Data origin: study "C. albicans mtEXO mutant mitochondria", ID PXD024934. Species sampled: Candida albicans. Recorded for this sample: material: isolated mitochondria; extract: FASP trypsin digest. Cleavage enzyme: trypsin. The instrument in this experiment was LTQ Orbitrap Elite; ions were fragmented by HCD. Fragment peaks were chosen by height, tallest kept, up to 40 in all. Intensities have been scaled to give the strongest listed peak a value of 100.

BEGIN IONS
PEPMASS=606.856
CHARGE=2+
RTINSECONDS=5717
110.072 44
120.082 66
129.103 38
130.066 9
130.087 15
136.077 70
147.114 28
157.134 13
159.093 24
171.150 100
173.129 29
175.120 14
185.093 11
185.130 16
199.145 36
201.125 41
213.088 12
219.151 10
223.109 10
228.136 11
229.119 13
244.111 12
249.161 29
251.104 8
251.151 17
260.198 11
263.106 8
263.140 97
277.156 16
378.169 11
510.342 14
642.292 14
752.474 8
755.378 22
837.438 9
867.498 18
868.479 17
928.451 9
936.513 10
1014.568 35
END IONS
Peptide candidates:
1) VVFDEIHLIK, very strong
Modifications: none
Explained intensity: 42%
Backbone bonds with an ion: 6 of 9
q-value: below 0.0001
Species: Candida albicans
Measured neutral mass: 1211.697 Da
Peak assignments: {"immonium H": 110.072, "immonium F": 120.082, "y1-H2O": 129.103, "y1-NH3": 130.087, "y1": 147.114, "a2": 171.150, "b2": 199.145, "y2": 260.198, "y4": 510.342, "y6": 752.474, "y7": 867.498, "y8": 1014.568}